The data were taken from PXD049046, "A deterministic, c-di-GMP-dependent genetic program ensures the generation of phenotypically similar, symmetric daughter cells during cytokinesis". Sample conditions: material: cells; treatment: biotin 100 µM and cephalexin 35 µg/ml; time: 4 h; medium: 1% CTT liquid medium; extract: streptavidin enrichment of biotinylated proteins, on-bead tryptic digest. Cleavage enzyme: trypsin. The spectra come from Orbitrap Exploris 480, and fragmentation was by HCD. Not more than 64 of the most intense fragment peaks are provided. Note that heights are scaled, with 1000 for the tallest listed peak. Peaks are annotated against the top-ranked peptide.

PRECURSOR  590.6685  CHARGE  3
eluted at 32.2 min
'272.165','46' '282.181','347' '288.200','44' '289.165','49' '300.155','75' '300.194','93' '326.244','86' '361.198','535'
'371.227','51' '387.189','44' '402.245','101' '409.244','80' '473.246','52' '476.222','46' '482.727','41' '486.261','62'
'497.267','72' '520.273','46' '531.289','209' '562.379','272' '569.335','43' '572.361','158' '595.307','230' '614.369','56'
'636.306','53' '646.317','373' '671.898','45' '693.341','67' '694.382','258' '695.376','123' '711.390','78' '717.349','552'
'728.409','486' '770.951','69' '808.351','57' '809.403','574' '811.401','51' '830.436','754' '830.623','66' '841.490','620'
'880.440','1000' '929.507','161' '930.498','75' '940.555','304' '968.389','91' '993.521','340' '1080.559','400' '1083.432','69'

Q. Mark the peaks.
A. 272.165 [b5++], 289.165 [y2], 300.155 [int LAD], 326.244 [int IVL], 402.245 [y3], 531.289 [y4], 614.369 [b6], 646.317 [y5], 711.390 [b7-NH3], 717.349 [y6], 728.409 [b7], 830.436 [y7], 841.490 [b8], 929.507 [y8], 940.555 [b9]

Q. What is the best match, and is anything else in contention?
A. KGPIFANIVLADEINR
Reliability: 0.99

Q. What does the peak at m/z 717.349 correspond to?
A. At m/z 717.349 the ion is y6, which denotes the last 6 residues (ADEINR), charge 1+.